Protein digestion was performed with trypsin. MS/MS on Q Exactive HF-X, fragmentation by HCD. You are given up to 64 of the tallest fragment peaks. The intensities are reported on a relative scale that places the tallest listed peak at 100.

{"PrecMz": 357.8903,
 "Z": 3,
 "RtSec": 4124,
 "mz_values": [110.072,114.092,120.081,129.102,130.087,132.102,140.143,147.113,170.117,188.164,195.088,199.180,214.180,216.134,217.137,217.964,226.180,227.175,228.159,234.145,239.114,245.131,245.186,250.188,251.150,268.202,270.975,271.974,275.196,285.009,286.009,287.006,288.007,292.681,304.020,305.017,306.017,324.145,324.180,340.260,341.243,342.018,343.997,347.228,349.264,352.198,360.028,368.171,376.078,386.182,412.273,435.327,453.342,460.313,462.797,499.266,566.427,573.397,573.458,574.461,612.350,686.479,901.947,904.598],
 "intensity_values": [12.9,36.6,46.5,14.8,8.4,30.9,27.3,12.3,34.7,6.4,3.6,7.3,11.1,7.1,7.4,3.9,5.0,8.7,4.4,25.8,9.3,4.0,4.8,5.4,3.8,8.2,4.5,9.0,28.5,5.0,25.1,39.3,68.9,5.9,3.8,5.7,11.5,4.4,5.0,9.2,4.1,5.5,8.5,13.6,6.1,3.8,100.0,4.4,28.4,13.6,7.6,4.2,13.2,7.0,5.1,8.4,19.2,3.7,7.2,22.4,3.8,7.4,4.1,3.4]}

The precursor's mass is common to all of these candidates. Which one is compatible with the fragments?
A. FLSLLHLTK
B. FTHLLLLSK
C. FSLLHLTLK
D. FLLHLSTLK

Which one? B, FTHLLLLSK.

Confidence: confident
Annotation:
| m/z | ion |
|---|---|
| 120.081 | immonium F |
| 234.145 | y2 |
| 129.102 | y1-H2O |
| 347.228 | y3 |
| 386.182 | b3 |
| 453.342 | internal LLLL |
| 110.072 | immonium H |
| 147.113 | y1 |
| 340.260 | internal LLL |
| 130.087 | y1-NH3 |
| 499.266 | b4 |
| 412.273 | y7^2 |
| 686.479 | y6 |
| 216.134 | y2-H2O |
| 460.313 | y4 |
| 462.797 | y8^2 |
| 368.171 | b3-H2O |
| 612.350 | b5 |
| 352.198 | internal THL |
| 573.397 | y5 |